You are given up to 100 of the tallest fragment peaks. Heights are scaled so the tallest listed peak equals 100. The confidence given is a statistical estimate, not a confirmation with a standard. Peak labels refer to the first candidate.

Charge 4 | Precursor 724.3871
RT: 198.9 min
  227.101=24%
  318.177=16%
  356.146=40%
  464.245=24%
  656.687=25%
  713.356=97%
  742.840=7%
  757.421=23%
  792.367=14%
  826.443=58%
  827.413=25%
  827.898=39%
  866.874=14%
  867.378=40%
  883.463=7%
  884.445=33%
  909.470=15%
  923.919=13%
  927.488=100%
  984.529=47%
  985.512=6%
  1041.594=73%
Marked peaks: 227.10 (internal PE); 318.18 (y3); 356.15 (internal PEE); 464.25 (b8^2+); 656.69 (y18^3+); 713.36 (b6); 757.42 (y14^2+); 826.44 (b7); 909.47 (b8-18); 927.49 (b8); 984.53 (y18^2+); 1041.59 (y10)
Call: RVNLDDITPEEVASWKPGETILLNGK
Est. probability: 60%
Alternatives: nothing close
Measured neutral mass: 2893.519 Da

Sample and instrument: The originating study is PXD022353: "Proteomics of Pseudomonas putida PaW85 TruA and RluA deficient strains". Sample: Pseudomonas putida KT2440. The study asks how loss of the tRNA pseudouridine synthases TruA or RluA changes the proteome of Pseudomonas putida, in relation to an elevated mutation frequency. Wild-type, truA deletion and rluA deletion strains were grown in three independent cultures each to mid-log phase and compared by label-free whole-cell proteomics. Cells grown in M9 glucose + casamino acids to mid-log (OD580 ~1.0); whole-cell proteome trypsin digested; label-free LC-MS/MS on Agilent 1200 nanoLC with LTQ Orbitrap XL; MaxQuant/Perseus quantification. Conditions of this sample: strain: PaW85 (KT2440 isogenic); material: whole cells; genotype: truA deletion; medium: M9 glucose + casamino acids; time: mid-log phase. The enzyme used for digestion was trypsin. Measurements were performed with LTQ Orbitrap XL as the instrument.